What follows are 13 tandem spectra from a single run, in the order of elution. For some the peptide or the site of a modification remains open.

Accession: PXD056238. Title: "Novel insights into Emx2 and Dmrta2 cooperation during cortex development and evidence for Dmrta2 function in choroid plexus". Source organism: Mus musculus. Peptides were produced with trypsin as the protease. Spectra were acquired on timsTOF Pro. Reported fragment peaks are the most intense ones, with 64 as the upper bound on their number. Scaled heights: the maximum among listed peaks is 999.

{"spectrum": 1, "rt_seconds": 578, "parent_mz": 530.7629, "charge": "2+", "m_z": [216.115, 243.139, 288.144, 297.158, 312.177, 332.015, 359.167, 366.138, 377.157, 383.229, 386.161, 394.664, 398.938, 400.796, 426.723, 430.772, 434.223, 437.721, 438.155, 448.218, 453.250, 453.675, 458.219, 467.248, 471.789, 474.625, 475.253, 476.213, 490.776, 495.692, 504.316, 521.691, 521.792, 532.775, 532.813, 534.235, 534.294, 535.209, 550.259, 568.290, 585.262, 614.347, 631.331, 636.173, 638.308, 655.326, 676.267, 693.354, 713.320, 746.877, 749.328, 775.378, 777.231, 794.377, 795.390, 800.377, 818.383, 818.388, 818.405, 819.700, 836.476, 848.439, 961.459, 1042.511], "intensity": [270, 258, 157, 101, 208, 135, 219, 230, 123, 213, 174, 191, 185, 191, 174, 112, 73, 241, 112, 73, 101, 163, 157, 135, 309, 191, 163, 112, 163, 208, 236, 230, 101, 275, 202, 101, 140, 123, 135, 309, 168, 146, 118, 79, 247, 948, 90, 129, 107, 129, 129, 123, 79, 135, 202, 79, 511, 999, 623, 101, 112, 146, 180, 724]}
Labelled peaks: 312.177 = y(2); 568.290 = y(4); 638.308 = y(5)-NH3; 655.326 = y(5); 800.377 = y(6)-H2O; 818.388 = y(6)
Candidate: ELYSQQHR (confidence 0.95)
Monoisotopic mass: 1059.5098 Da; Precursor mass error: +1.4 ppm; Share of listed intensity explained: 21%; Bonds covered: 4 of 7

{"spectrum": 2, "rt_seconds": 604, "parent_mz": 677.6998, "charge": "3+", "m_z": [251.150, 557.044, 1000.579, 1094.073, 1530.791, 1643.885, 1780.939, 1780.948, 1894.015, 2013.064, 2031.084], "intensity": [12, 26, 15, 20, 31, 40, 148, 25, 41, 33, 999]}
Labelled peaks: 251.150 = b(2); 1000.579 = y(8); 1530.791 = y(13); 1643.885 = y(14); 1780.939 = y(15); 1894.015 = y(16); 2031.084 = precursor
Candidate: HIHITQATETTTTRHKR (confidence 0.90)
Monoisotopic mass: 2030.0770 Da; Precursor mass error: +0.3 ppm; Share of listed intensity explained: 93%; Bonds covered: 5 of 16

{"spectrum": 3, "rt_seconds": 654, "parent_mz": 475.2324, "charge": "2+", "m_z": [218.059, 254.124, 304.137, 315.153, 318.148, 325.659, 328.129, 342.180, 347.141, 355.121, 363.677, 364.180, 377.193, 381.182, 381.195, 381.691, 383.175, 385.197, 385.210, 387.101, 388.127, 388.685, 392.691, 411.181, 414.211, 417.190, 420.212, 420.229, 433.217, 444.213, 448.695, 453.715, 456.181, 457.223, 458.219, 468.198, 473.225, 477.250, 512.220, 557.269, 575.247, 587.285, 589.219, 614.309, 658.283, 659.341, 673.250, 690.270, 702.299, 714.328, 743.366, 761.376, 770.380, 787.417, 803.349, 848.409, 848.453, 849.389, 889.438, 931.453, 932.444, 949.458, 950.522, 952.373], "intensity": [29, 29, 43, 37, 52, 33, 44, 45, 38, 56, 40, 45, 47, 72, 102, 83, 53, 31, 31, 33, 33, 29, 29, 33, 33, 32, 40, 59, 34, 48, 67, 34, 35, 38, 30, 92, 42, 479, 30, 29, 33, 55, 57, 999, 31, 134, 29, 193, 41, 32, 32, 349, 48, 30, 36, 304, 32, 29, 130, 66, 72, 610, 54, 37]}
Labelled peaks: 218.059 = int. GC(cam); 318.148 = b(3)-H2O; 355.121 = int. HGC(cam); 381.195 = y(6)++; 420.229 = y(3); 477.250 = y(4); 512.220 = b(5)-H2O; 614.309 = y(5); 690.270 = b(6); 761.376 = y(6); 803.349 = b(7); 848.409 = y(7); 949.458 = precursor
Candidate: TSFHGC(cam)IK (confidence 0.99)
Monoisotopic mass: 948.4487 Da; Precursor mass error: +1.6 ppm; Share of listed intensity explained: 59%; Bonds covered: 7 of 7

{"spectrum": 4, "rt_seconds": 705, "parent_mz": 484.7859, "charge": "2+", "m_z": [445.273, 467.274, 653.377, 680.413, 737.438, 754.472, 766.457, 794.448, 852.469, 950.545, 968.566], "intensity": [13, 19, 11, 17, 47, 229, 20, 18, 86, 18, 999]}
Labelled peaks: 680.413 = y(6)-NH3; 737.438 = y(7)-NH3; 754.472 = y(7); 766.457 = a(8); 794.448 = b(8); 852.469 = y(8)-NH3; 968.566 = precursor
Candidate: VDGGRPVLR (confidence 0.90)
Monoisotopic mass: 967.5563 Da; Precursor mass error: +1.0 ppm; Share of listed intensity explained: 96%; Bonds covered: 2 of 8

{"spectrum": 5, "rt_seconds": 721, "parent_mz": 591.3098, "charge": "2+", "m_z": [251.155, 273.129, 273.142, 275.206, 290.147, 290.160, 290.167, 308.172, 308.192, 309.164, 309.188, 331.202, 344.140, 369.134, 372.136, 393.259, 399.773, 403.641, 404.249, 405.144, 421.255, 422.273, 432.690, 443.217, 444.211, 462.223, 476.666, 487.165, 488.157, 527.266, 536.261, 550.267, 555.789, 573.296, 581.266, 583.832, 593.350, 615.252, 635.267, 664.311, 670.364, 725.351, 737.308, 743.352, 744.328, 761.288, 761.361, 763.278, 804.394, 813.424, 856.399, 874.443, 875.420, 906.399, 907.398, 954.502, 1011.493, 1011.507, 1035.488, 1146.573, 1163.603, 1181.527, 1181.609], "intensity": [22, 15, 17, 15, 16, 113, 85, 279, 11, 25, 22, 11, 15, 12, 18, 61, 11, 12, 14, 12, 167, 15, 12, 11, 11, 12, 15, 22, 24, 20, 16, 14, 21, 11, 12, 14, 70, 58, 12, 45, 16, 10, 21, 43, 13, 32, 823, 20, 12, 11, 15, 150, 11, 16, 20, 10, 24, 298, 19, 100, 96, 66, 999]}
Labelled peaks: 421.255 = y(3); 664.311 = b(6); 743.352 = b(7)-H2O; 761.361 = b(7); 1181.609 = precursor
Candidate: FC(cam)LTAAPFVR (confidence 0.25)

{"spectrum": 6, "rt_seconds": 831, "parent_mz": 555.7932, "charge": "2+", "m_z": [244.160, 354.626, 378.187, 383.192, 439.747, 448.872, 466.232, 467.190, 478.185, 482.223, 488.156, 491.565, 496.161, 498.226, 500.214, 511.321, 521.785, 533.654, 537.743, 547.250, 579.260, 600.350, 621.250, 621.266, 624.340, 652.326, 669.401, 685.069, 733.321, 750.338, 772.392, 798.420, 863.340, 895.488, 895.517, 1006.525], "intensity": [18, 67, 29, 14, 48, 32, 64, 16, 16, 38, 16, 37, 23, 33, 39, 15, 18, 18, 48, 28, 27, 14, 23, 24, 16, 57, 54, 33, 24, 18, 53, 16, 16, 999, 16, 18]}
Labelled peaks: 482.223 = int. PEASP; 511.321 = y(5); 669.401 = y(7); 798.420 = y(8); 895.488 = y(9); 1006.525 = y(10)-NH3
Candidate: SQPEASPVAPK (confidence 0.90)
Monoisotopic mass: 1109.5717 Da; Precursor mass error: +0.1 ppm; Share of listed intensity explained: 56%; Bonds covered: 4 of 10

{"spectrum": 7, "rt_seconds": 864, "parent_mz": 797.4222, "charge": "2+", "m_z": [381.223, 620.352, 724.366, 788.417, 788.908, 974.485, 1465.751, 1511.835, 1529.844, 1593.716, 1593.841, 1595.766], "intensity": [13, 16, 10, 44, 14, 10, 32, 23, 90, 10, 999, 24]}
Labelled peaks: 381.223 = y(3); 620.352 = y(6); 724.366 = b(15)++; 788.417 = precursor-H2O++; 788.908 = precursor-NH3++; 974.485 = b(10); 1465.751 = y(15); 1593.841 = precursor
Candidate: KPM(ox)SLASGSVPAAPHK (confidence 0.90)
Monoisotopic mass: 1592.8345 Da; Precursor mass error: -2.9 ppm; Share of listed intensity explained: 89%; Bonds covered: 4 of 15

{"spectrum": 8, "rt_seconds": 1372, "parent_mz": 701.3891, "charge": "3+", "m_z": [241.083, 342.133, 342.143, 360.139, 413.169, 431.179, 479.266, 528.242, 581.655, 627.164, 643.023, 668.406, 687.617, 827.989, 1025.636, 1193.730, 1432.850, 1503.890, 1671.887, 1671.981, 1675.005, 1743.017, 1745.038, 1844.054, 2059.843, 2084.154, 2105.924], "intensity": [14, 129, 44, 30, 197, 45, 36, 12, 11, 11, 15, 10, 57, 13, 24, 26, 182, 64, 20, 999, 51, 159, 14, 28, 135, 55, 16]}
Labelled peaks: 241.083 = b(2)-H2O; 342.133 = b(3)-H2O; 360.139 = b(3); 413.169 = b(4)-H2O; 431.179 = b(4); 668.406 = y(13)++; 827.989 = y(17)-NH3++; 1025.636 = y(9); 1193.730 = y(11); 1432.850 = y(14); 1503.890 = y(15); 1671.981 = y(17); 1743.017 = y(18); 1844.054 = y(19)
Candidate: (ac)-SETAPAAPAAPAPVEKTPVKK (confidence 0.90)
Monoisotopic mass: 2101.1419 Da; Precursor mass error: +1.7 ppm; Share of listed intensity explained: 80%; Bonds covered: 8 of 20

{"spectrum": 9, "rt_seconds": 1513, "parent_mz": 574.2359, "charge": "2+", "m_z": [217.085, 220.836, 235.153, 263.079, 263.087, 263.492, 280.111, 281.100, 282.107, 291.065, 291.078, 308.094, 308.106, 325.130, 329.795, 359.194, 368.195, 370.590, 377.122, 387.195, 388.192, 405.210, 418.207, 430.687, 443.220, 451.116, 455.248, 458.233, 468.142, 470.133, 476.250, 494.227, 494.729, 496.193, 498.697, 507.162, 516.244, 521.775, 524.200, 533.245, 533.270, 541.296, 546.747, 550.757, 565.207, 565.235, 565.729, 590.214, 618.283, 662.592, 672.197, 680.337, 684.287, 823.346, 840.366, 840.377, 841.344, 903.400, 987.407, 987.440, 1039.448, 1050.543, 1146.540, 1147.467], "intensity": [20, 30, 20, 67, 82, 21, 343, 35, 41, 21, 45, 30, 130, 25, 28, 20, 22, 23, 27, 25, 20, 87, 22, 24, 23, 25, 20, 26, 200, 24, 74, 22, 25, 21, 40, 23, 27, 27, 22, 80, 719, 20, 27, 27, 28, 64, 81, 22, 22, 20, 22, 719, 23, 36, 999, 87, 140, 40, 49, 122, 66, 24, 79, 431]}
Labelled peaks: 280.111 = a(2); 308.106 = b(2); 387.195 = y(3)-H2O; 405.210 = y(3); 458.233 = y(4)-H2O; 468.142 = b(3); 476.250 = y(4); 494.227 = y(8)++; 494.729 = y(8)++ isotope; 516.244 = y(5)-NH3; 533.270 = y(5); 565.235 = precursor-H2O++; 565.729 = precursor-NH3++; 680.337 = y(6); 823.346 = y(7)-NH3; 840.366 = y(7); 987.440 = y(8); 1147.467 = precursor
Candidate: C(cam)FC(cam)FGATER (confidence 0.99)
Monoisotopic mass: 1146.4587 Da; Precursor mass error: -1.2 ppm; Share of listed intensity explained: 72%; Bonds covered: 6 of 8

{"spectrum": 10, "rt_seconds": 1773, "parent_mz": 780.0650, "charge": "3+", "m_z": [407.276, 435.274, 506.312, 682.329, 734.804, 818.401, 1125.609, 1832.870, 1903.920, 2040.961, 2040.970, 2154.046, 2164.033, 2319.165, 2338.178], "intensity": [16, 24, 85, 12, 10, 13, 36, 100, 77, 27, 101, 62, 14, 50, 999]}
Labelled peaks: 407.276 = a(4); 435.274 = b(4); 506.312 = b(5); 1125.609 = y(10); 1832.870 = y(17); 1903.920 = y(18); 2040.970 = y(19); 2154.046 = y(20); 2164.033 = b(21); 2338.178 = precursor
Candidate: ALLHAPTGSYSDGQEHSISLVR (confidence 0.90)
Monoisotopic mass: 2337.1713 Da; Precursor mass error: +0.8 ppm; Share of listed intensity explained: 93%; Bonds covered: 6 of 21

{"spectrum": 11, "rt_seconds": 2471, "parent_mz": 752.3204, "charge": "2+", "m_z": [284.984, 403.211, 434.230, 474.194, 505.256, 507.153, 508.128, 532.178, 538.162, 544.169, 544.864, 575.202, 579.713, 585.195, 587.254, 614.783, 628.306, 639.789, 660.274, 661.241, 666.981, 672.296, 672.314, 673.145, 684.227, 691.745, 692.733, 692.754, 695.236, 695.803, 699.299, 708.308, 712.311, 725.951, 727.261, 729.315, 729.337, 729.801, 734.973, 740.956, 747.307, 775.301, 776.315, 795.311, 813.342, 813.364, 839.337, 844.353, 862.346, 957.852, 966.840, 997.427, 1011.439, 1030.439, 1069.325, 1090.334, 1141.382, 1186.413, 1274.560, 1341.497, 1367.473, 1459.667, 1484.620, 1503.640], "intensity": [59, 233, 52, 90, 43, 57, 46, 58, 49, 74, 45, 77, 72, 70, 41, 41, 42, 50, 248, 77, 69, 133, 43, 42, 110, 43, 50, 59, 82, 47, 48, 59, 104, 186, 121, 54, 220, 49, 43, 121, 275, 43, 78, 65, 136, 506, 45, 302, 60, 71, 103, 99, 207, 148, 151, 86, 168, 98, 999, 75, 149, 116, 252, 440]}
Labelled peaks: 403.211 = y(3); 474.194 = b(5); 660.274 = b(6); 672.314 = y(6); 712.311 = y(7)-NH3; 729.337 = y(7); 747.307 = a(7); 775.301 = b(7); 844.353 = y(8); 1030.439 = y(9); 1274.560 = y(11)
Candidate: GGDPFWDGPGDPMR (confidence 0.90)
Monoisotopic mass: 1502.6249 Da; Precursor mass error: +0.9 ppm; Share of listed intensity explained: 34%; Bonds covered: 6 of 13

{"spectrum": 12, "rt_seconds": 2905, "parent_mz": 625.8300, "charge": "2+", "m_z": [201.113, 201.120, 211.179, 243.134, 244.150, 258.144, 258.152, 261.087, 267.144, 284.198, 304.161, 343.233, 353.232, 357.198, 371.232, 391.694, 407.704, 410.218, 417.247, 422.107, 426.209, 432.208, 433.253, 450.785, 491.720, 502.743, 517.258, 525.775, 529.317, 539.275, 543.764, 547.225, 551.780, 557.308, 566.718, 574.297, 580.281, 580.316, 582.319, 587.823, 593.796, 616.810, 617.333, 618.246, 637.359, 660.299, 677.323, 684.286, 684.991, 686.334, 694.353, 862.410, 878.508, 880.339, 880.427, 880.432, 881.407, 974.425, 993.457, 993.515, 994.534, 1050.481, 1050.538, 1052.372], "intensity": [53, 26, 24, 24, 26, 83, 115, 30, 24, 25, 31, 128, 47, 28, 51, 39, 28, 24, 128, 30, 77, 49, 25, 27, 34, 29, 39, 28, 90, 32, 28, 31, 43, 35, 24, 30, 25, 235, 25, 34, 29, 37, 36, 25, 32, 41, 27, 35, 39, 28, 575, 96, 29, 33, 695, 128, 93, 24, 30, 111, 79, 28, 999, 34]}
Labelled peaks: 201.120 = b(2); 243.134 = int. IE; 258.144 = b(3); 284.198 = int. IGL; 304.161 = y(2); 343.233 = a(4); 371.232 = b(4); 417.247 = y(3); 432.208 = y(6)-NH3++; 517.258 = y(8)-NH3++; 525.775 = y(8)++; 529.317 = a(5); 557.308 = b(5); 580.316 = y(4); 582.319 = y(9)++; 677.323 = y(5)-NH3; 694.353 = y(5); 862.410 = y(6)-H2O; 880.432 = y(6); 993.515 = y(7); 1050.538 = y(8)
Candidate: SIGLWNYIER (confidence 0.99)
Monoisotopic mass: 1249.6455 Da; Precursor mass error: -0.1 ppm; Share of listed intensity explained: 57%; Bonds covered: 8 of 9

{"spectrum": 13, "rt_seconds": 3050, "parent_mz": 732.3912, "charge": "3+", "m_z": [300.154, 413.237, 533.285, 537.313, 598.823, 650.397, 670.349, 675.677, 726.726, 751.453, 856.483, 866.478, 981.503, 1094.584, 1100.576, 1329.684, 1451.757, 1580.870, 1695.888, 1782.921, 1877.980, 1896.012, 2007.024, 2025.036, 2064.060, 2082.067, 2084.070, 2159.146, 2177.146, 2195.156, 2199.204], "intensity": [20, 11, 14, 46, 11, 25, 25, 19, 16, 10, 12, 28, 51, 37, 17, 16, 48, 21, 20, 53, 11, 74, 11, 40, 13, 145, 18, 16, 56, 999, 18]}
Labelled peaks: 300.154 = b(3); 413.237 = b(4); 537.313 = y(4); 598.823 = b(12)-H2O++; 650.397 = y(5); 670.349 = y(12)++; 726.726 = precursor-NH3+++; 751.453 = y(6); 856.483 = b(8); 866.478 = y(7); 981.503 = y(8); 1094.584 = y(9); 1329.684 = b(13); 1580.870 = y(14); 1695.888 = y(15); 1782.921 = y(16); 1877.980 = y(17)-H2O; 1896.012 = y(17); 2007.024 = y(18)-H2O; 2025.036 = y(18); 2064.060 = y(19)-H2O; 2082.067 = y(19); 2195.156 = precursor
Candidate: LGELSDKIGSTIDDTISKFR (confidence 0.99)
Monoisotopic mass: 2194.1481 Da; Precursor mass error: +1.7 ppm; Share of listed intensity explained: 89%; Bonds covered: 13 of 19